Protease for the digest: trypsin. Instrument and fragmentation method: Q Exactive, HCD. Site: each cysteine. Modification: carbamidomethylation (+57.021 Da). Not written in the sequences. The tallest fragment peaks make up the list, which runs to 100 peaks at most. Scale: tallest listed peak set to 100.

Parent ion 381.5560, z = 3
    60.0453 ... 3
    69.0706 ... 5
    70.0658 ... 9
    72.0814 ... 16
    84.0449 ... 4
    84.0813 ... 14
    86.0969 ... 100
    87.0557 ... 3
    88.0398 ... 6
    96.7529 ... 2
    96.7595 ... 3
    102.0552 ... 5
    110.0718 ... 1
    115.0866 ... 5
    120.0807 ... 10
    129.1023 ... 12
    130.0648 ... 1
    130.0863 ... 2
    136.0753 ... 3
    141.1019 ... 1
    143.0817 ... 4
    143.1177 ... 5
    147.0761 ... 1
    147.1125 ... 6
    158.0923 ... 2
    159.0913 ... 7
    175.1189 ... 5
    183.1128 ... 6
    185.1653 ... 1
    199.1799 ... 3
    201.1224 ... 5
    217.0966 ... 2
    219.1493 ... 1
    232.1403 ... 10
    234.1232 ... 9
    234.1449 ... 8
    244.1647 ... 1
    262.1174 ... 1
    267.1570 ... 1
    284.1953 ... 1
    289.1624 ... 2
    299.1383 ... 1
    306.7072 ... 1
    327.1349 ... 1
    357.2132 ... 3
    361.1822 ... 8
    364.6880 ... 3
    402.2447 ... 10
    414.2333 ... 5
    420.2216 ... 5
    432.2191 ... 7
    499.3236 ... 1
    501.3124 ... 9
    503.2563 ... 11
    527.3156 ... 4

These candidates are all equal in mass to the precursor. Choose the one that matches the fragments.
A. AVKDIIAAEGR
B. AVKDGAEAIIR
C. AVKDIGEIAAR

A
Matched b and y ions per candidate: 7 for A, 2 for B and 3 for C.

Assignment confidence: 99%
What each peak is: [(72.0814, "imm. V"), (84.0449, "imm. E-H2O"), (84.0813, "imm. K-NH3"), (86.0969, "imm. L/I"), (88.0398, "imm. D"), (102.0552, "imm. E"), (115.0866, "int. AA-CO"), (141.1019, "b3-H2O^2+"), (143.0817, "int. AA"), (143.1177, "a2"), (158.0923, "y1-NH3"), (175.1189, "y1"), (232.1403, "y2"), (357.2132, "int. KDI"), (361.1822, "y3"), (414.2333, "b4"), (432.2191, "y4"), (499.3236, "a5"), (503.2563, "y5"), (527.3156, "b5")]